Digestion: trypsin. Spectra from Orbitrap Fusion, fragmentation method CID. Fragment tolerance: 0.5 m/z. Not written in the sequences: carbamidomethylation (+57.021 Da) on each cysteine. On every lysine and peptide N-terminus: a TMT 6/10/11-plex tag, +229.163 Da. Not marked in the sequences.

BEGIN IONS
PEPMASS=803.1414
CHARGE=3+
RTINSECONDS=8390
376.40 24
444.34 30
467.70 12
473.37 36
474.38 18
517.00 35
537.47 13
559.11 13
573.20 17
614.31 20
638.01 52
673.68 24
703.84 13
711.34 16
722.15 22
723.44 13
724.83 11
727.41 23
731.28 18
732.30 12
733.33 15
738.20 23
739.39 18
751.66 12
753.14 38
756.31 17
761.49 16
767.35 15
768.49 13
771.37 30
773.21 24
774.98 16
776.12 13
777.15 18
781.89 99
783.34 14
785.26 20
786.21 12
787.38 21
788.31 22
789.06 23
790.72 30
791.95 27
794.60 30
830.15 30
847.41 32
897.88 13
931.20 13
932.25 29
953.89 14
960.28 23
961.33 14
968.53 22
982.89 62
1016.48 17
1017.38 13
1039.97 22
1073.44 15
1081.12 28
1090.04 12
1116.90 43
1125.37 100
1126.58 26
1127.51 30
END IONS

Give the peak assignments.
y1 376.40 | b2 444.34 | a3 473.37 | b4 614.31 | b5 727.41 | y2 733.33 | y9^2+ 790.72 | y3 847.41 | y11^2+ 897.88 | y13^2+ 982.89 | b14^2+ 1016.48 | y14^2+ 1039.97

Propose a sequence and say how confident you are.
VDGLLTCCSVLINKK (confident, 99%)

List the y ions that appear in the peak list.
y1, y2, y3, y9, y11, y13 and y14.

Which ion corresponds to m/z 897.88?
At m/z 897.88 the ion is y11^2+, which denotes the last 11 residues (LTCCSVLINKK), charge 2+.